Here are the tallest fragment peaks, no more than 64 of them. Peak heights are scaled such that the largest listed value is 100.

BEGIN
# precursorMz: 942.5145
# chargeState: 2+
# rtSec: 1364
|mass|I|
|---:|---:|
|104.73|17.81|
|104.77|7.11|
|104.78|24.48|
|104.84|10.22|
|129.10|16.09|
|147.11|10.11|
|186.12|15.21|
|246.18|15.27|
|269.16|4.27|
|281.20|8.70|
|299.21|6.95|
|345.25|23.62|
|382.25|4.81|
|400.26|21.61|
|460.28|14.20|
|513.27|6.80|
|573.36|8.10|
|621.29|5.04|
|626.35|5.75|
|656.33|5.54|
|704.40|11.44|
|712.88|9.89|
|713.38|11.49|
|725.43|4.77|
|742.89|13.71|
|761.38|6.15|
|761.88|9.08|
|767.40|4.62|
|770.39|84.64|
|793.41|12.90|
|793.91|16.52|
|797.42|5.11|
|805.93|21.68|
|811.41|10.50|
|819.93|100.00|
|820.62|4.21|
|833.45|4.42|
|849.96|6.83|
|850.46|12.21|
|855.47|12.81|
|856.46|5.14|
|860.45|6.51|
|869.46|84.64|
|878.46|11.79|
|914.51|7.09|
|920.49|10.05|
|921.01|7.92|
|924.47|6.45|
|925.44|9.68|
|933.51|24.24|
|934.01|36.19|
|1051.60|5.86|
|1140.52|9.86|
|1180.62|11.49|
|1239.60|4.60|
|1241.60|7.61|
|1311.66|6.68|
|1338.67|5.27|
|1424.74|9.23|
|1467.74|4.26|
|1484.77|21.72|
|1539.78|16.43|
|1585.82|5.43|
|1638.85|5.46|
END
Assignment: GKITPFNRHEMLDVVK
Assignment confidence: almost certain, 99%
Modifications: none | Chemical formula: C84H138N24O23S | Precursor error: +3.0 ppm | Matched intensity: 76% | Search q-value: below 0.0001 | Protein: succinate dehydrogenase (Celly_1407, F0RHX0) | Location: 182-197 | Organism: Cellulophaga lytica | Observed mass: 1883.014 Da | Stretches of unproven order: G1-K2, P5-R8
Fragment assignments: y1-H2O (129.10); y1 (147.11); b2 (186.12); y2 (246.18); b3-H2O (281.20); b3 (299.21); y3 (345.25); b4-H2O (382.25); b4 (400.26); y4 (460.28); y5 (573.36); b11++ (656.33); y6 (704.40); b12++ (712.88); b12++ M+1 (713.38); y12++ (742.89); b13-H2O++ (761.38); b13-NH3++ (761.88); b13++ (770.39); y13++ (793.41); y13++ M+1 (793.91); b14-NH3++ (811.41); b14++ (819.93); y7 (833.45); y14++ (849.96); y14++ M+1 (850.46); b15-H2O++ (860.45); b15++ (869.46); b8 (914.51); precursor-H2O++ (933.51); precursor-NH3++ (934.01); b10 (1180.62); b11 (1311.66); b12 (1424.74); y12-NH3 (1467.74); y12 (1484.77); b13 (1539.78); y13 (1585.82); b14 (1638.85)

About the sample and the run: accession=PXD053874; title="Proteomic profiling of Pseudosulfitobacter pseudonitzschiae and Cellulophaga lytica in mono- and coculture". Organisms in this study: Cellulophaga lytica and Pseudosulfitobacter pseudonitzschiae. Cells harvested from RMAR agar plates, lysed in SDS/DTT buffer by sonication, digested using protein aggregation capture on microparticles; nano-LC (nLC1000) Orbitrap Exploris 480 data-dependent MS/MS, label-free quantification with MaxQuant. Conditions of this sample: material: cells from agar colonies; medium: RMAR agar (1.2% agar). Cleaved with trypsin. Mass spectrometer Orbitrap Exploris 480, fragmentation HCD.